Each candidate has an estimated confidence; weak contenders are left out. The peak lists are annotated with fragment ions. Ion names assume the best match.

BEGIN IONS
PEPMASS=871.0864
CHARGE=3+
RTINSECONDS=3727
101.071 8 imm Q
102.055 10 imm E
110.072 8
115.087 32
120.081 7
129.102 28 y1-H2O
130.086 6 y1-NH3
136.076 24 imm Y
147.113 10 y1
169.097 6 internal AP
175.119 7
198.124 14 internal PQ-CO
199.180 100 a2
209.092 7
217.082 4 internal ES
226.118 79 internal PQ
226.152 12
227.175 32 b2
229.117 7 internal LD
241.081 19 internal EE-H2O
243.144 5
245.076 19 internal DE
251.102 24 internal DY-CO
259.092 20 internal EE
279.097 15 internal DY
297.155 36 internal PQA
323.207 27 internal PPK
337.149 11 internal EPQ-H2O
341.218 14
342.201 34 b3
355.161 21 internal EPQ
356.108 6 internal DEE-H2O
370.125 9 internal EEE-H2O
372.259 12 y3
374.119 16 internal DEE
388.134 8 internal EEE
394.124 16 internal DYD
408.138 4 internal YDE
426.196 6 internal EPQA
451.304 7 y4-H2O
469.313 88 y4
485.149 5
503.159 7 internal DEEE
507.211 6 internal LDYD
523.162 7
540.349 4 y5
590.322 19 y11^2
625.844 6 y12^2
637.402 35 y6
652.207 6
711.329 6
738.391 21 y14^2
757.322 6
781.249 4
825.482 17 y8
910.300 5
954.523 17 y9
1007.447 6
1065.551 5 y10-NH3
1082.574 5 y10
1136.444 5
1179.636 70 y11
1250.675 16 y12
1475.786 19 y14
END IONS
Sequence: LLDYDEEEEPQAPQESTPAPPKK (prob. 99%)
Modified residues: none | Chemical formula: C114H175N27O43 | Monoisotopic mass: 2610.2337 Da | Precursor error: +1.4 ppm | Source protein: ATP-dependent RNA helicase DDX39A (DDX39A, O00148) | Residues the ladder does not order: Y4-E9, P10-Q11, S16-T17, P21-K22

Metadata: The sample material stems from Homo sapiens. Sample details: material: peripheral blood mononuclear cells; treatment: inflammatory stimulation; extract: nuclear proteins; method: Q Exactive LC-MS/MS. The fragments were produced by HCD.